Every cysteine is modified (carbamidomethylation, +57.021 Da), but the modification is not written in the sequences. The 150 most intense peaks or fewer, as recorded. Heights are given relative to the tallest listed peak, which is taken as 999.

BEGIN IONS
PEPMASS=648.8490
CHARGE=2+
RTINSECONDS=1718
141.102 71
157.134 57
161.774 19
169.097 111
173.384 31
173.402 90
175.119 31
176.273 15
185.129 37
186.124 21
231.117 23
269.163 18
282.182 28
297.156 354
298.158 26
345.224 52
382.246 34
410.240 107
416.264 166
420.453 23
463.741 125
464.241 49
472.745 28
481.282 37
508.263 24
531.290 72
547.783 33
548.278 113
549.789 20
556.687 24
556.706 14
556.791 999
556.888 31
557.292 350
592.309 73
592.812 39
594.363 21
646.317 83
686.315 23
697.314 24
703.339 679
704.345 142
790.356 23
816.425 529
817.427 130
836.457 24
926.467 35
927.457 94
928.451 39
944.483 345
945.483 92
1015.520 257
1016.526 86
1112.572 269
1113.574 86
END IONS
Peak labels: [(175.119, "y1"), (345.224, "y3"), (416.264, "y4"), (531.290, "y5"), (646.317, "y6"), (703.339, "y7"), (816.425, "y8"), (944.483, "y9"), (472.745, "y9++"), (1015.520, "y10"), (508.263, "y10++"), (1112.572, "y11"), (556.791, "y11++"), (592.309, "y12++"), (185.129, "b2"), (282.182, "b3"), (481.282, "b5"), (594.363, "b6"), (686.315, "y7-NH3"), (926.467, "y9-H2O"), (927.457, "y9-NH3"), (463.741, "y9-H2O++"), (547.783, "y11-H2O++"), (548.278, "y11-NH3++"), (157.134, "a2"), (141.102, "int(AP-CO)"), (169.097, "int(AP)"), (297.156, "int(PAQ)"), (410.240, "int(PAQL)"), (298.158, "int(PAQ) isotope"), (464.241, "y9-H2O++ isotope"), (557.292, "y11++ isotope"), (592.812, "y12++ isotope"), (704.345, "y7 isotope"), (817.427, "y8 isotope"), (945.483, "y9 isotope"), (1016.526, "y10 isotope"), (1113.574, "y11 isotope")]
Putative peptide: LAPAQLGDDAGLR (confidence 0.99)
Calculated monoisotopic mass: 1295.6834 Da | Mass error: +0.1 ppm | Explained intensity: 93% | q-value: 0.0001 | From protein: Glucokinase (glkA, A0A0D8FYT2) | Measured neutral mass: 1295.683 Da | Order taken from the database: G11-L12

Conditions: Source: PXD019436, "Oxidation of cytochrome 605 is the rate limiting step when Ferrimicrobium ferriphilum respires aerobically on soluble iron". In terms of species, the sample is from Ferrimicrobium acidiphilum DSM 19497. Sample details: run type: fraction series; strain: DSM 19497; material: cells; fraction: basic reverse phase fraction 06. Digestion was done with trypsin. Acquisition: HCD on Orbitrap Fusion.